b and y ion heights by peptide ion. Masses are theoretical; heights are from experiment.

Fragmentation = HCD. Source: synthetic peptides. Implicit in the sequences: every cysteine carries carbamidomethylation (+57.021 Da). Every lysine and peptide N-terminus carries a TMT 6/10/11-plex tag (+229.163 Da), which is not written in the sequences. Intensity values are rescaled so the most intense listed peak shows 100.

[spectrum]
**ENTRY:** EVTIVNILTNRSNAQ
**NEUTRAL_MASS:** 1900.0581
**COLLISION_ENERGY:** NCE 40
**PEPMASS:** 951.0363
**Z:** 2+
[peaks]
(147.076,7) y1;
(218.114,5) y2;
(332.156,1) y3;
(359.213,100) b1;
(458.281,43) b2;
(559.329,62) b3;
(575.290,5) y5;
(672.413,41) b4;
(689.333,7) y6;
(771.481,30) b5;
(790.380,7) y7;
(842.483,3) b13^2;
(878.002,1) b14^2;
(885.524,36) b6;
(903.464,11) y8;
(998.608,12) b7;
(1016.548,7) y9;
(1111.692,4) b8;
(1130.591,12) y10;
(1229.660,18) y11;
(1326.783,1) b10;
(1342.744,8) y12;
(1443.791,10) y13;
(1542.860,7) y14

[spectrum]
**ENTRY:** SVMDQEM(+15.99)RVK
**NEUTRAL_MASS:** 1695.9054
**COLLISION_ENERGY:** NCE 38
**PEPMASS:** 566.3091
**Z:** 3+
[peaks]
(316.226,14) y3^2;
(317.202,14) b1;
(376.276,57) y1;
(389.744,14) y4^2;
(416.271,21) b2;
(475.344,43) y2;
(518.295,36) y6^2;
(547.311,29) b3;
(662.338,100) b4;
(790.397,14) b5;
(919.439,21) b6

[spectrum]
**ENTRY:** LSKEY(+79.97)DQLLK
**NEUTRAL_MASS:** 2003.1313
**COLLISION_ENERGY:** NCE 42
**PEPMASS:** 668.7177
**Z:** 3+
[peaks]
(343.254,27) b1;
(376.276,100) y1;
(394.276,8) b3^2;
(430.286,10) b2;
(458.797,19) b4^2;
(489.360,36) y2;
(580.312,5) b5^2;
(602.444,14) y3;
(609.304,1) y7^2;
(637.825,37) b6^2;
(701.855,16) b7^2;
(730.502,19) y4;
(758.397,4) b8^2;
(831.449,3) y9^2;
(845.529,4) y5;
(1088.559,2) y6;
(1217.602,2) y7;
(1274.643,2) b6